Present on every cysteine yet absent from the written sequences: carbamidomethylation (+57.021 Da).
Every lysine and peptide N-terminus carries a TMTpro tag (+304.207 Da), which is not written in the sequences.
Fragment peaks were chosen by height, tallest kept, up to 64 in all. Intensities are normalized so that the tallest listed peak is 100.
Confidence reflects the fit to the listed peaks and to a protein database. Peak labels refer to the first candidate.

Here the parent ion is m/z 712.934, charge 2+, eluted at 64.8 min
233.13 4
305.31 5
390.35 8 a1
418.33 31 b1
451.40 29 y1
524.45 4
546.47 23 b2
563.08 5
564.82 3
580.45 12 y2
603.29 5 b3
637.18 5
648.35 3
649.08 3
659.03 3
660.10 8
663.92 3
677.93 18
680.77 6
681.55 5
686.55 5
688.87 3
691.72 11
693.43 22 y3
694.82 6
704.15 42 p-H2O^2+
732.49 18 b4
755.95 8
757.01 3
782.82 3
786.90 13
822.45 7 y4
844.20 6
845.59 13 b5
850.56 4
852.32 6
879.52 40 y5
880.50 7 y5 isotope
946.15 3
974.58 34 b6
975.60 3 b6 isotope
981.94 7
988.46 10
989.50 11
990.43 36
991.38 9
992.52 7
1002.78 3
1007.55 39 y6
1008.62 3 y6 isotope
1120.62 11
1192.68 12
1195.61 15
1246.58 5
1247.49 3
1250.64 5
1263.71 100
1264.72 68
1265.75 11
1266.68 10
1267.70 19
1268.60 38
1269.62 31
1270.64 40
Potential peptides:
1. LQGELEK, 50%
2. IQGELEK, 45%

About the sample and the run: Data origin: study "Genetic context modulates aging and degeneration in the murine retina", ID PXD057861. In terms of species, the sample is from Mus musculus. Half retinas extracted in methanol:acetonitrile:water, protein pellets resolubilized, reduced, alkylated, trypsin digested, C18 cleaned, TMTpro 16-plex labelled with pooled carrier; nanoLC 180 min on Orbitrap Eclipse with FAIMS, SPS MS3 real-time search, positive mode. Enzyme: trypsin. Acquisition: CID on Orbitrap Eclipse. Low-resolution MS/MS; allow 0.5 m/z on fragment masses.